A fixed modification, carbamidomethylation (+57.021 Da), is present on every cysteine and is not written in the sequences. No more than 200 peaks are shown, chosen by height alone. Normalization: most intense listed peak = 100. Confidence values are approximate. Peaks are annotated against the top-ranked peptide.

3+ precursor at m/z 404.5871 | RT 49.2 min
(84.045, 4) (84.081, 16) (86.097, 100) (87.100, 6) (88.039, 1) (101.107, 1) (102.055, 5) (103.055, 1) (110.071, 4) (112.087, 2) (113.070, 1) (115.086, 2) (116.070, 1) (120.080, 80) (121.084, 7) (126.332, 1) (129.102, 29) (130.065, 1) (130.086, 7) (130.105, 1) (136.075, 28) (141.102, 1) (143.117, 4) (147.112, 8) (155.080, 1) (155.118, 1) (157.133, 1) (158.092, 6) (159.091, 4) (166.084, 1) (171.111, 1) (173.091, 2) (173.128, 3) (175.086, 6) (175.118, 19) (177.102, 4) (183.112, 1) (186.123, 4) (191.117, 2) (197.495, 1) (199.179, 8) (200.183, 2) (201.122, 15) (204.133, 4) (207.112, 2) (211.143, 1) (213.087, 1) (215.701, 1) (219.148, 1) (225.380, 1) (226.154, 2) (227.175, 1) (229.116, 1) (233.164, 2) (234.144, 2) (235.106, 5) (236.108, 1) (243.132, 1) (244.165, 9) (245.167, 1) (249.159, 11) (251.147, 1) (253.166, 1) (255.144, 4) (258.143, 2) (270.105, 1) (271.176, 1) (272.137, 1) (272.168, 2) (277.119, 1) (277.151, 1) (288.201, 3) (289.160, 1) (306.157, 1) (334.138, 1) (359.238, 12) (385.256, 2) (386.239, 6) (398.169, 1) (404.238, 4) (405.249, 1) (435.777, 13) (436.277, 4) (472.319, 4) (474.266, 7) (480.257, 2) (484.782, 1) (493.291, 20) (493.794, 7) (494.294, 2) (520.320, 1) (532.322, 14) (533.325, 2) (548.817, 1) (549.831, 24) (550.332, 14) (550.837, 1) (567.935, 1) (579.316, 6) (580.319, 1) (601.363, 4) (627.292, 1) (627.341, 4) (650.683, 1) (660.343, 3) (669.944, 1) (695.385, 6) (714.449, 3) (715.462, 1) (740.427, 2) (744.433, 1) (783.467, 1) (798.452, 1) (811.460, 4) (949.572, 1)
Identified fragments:
175.12	y1
288.20	y2
359.24	y3
472.32	y4
601.36	y5
714.45	y6
435.78	y7 2+
493.29	y8 2+
549.83	y9 2+
227.18	b2
740.43	b6
158.09	y1-NH3
271.18	y2-NH3
484.78	y8-NH3 2+
199.18	a2
84.05	immonium E-H2O
86.10	immonium L/I
88.04	immonium D
102.06	immonium E
112.09	immonium R-NH3
87.10	immonium L/I M+1
200.18	a2 M+1
436.28	y7 2+ M+1
493.79	y8 2+ M+1
494.29	y8 2+ M+2
550.33	y9 2+ M+1
550.84	y9 2+ M+2
Best hit: LLDRLEIALR
Conf.: high, 99%
Next best: n/a
Molecular formula: C54H98N16O15; Monoisotopic mass: 1210.7398 Da; Intensity explained: 42%; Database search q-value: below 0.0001; From protein: USP domain-containing protein (PTTT1_LOCUS12765, A0A8J9T909); Species: Phaeodactylum tricornutum; Neutral mass: 1210.739 Da; Order taken from the database: none

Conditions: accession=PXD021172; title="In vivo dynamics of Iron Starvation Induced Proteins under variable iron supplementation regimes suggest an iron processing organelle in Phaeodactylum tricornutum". Biological source: Phaeodactylum tricornutum. Recorded for this sample: material: cells. The protease used was trypsin. Instrument = Q Exactive Plus.